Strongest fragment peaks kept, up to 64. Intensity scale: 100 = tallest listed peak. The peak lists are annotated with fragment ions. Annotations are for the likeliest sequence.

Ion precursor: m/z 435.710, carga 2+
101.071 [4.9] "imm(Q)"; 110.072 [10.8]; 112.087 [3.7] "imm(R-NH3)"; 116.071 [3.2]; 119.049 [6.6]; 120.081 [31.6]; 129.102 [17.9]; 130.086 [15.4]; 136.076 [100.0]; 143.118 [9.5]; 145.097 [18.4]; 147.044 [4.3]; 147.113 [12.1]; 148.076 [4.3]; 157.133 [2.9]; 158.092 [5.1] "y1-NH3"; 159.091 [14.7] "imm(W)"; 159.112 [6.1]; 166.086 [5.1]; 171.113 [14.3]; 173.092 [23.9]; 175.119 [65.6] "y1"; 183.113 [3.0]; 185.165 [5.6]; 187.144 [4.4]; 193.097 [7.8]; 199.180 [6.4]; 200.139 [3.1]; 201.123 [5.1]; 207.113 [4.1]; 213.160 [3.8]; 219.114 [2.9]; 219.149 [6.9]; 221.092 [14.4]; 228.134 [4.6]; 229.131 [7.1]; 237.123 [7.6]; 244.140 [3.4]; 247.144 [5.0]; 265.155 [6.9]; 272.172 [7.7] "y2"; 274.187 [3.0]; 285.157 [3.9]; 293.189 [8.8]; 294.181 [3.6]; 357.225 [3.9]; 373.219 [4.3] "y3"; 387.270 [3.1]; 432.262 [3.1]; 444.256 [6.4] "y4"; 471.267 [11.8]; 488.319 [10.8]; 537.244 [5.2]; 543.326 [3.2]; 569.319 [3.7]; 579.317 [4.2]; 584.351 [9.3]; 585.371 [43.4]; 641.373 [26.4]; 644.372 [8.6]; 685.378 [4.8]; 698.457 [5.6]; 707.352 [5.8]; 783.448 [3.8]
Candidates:
  [Gln->pyro-Glu]-QEWATPR [near certain, 98%]
Formula: C39H55N11O12 | Calculated mass: 869.4032 Da | Explained intensity: 17% | Protein: Caprin homolog (Capr, Q9I7D3) | Species: Drosophila melanogaster | Measured neutral mass: 869.405 Da | Order not fixed by the main ion series: Q1-W3

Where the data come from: The biological material was derived from Drosophila melanogaster. Proteolysis was carried out with trypsin. Instrument used: Q Exactive. Fragmentation used: HCD.